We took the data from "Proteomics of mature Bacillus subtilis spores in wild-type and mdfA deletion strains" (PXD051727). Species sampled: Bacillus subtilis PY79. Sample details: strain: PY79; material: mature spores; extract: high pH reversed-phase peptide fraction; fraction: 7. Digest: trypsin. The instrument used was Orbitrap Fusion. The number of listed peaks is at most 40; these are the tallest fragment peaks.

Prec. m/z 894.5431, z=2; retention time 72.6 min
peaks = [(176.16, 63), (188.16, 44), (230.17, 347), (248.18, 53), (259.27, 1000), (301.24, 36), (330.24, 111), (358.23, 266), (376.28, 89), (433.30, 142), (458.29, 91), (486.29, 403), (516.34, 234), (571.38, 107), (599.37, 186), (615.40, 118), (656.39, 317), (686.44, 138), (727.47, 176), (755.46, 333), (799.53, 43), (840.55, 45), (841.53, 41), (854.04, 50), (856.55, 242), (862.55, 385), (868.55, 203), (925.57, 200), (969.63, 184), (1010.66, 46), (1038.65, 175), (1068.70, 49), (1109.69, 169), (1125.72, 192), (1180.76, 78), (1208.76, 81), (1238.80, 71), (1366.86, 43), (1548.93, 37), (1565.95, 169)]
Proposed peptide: [+229.1629]-QQIGVIGLAVM[+15.9949]GK[+229.1629]
Assignment confidence: confident, 99%
Other contenders: none
Molecular formula: C74[13C]8H144N18[15N]2O21S | Explained intensity: 77% | Bond coverage: 12 of 12 | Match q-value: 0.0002 | Order not fixed by the main ion series: none
Peaks accounted for:
mz,ion
230.17,intact tag
330.24,a1
358.23,b1
376.28,y1
433.30,y2
458.29,a2
486.29,b2
516.34,y3-CH4SO
571.38,a3
599.37,b3
615.40,y4-CH4SO
656.39,b4
686.44,y5-CH4SO
727.47,a5
755.46,b5
799.53,y6-CH4SO
840.55,a6
856.55,y7-CH4SO
862.55,parent-CH4SO^2
868.55,b6
925.57,b7
969.63,y8-CH4SO
1010.66,a8
1038.65,b8
1068.70,y9-CH4SO
1109.69,b9
1125.72,y10-CH4SO
1180.76,a10
1208.76,b10
1238.80,y11-CH4SO